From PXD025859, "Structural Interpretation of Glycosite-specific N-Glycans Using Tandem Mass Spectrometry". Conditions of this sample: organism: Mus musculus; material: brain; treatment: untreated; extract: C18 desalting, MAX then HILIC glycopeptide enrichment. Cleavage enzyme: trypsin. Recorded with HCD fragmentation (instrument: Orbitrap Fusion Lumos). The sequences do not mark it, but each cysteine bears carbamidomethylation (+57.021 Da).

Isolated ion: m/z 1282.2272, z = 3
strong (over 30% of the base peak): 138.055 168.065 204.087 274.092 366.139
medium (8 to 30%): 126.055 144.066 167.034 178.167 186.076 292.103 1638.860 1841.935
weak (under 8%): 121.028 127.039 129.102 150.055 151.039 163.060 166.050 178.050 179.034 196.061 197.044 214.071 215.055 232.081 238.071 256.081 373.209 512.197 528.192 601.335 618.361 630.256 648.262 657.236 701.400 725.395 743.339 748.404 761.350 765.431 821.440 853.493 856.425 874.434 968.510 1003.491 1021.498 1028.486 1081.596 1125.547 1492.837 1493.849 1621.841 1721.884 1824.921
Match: MTQESALIFPFLNK carrying about 2206 Da of N-glycan of unsettled composition (0.90)
Peak assignments: 129.102 y1-H2O, 138.055 HexNAc fragment oxonium, 144.066 HexNAc fragment oxonium, 168.065 HexNAc-2H2O oxonium, 186.076 HexNAc-H2O oxonium, 204.087 HexNAc oxonium, 274.092 NeuAc-H2O oxonium, 292.103 NeuAc oxonium, 366.139 HexHexNAc oxonium, 512.197 HexHexNAcFuc oxonium, 528.192 Hex2HexNAc oxonium, 601.335 y5-NH3, 618.361 y5, 630.256 b6-H2O, 648.262 b6, 657.236 HexHexNAcNeuAc oxonium, 743.339 b7-H2O, 748.404 y6-NH3, 761.350 b7, 765.431 y6, 856.425 b8-H2O, 874.434 b8, 1003.491 b9-H2O, 1021.498 b9, 1638.860 Y0, 1841.935 Y1